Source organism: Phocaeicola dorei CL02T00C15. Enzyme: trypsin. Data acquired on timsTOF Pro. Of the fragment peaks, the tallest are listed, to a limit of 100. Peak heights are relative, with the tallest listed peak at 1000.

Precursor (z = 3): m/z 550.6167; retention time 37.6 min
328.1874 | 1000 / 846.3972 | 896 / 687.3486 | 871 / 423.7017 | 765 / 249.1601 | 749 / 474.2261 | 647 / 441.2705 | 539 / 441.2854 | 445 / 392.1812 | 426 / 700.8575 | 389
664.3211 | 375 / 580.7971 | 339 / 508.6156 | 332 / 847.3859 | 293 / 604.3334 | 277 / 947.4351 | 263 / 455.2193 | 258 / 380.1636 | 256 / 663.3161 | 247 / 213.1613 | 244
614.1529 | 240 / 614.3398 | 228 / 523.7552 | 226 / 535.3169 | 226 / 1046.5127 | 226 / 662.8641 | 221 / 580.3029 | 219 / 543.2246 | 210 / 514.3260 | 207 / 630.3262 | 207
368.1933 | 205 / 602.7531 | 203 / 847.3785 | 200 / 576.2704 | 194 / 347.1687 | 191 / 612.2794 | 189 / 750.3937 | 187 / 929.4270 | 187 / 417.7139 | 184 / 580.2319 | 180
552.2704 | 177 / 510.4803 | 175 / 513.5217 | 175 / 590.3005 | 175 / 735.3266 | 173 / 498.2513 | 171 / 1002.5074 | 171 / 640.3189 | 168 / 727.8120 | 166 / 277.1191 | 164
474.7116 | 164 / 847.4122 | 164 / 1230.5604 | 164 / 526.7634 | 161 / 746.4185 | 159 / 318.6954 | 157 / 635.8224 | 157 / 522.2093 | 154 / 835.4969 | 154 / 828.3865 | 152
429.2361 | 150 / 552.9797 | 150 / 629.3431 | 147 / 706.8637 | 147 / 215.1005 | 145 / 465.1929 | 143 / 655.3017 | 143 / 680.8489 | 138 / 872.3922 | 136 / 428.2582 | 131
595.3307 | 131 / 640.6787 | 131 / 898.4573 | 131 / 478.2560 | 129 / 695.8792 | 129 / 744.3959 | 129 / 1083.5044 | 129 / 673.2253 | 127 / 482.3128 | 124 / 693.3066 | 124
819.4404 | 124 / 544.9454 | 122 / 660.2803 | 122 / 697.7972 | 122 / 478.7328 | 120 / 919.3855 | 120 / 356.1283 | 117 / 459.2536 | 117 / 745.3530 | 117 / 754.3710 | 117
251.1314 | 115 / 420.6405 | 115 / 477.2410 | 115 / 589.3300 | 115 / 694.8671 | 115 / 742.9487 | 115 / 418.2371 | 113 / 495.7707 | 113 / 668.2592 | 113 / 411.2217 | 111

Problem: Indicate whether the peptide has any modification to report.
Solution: No, none to report.

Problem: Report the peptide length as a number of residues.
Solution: It has 14 residues.

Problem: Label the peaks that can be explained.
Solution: {"y3 +DRK": 418.2371, "y7": 846.3972, "y7 2+": 423.7017, "y8 +T": 947.4351, "y8 2+": 474.2261, "y9 +V": 1046.5127, "y9 2+": 523.7552, "y10 2+ +L": 580.3029, "y12 2+ +DV": 687.3486, "b3 +YID": 392.1812, "b5 +VL": 604.3334, "y7-H2O": 828.3865, "y8-H2O": 929.4270, "a2": 249.1601, "p-NH3 3+": 544.9454, "internal IDV": 328.1874, "internal IDVL": 441.2705}

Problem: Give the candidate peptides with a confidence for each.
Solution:
1) YIDVLVTPSDEDRK 99%

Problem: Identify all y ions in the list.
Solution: y3, y7, y8, y9, y10 and y12.

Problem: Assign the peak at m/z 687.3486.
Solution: m/z 687.3486, ion y12 2+, the last 12 residues (DVLVTPSDEDRK), charge 2+.

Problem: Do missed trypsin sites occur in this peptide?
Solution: 1 in total, after R13.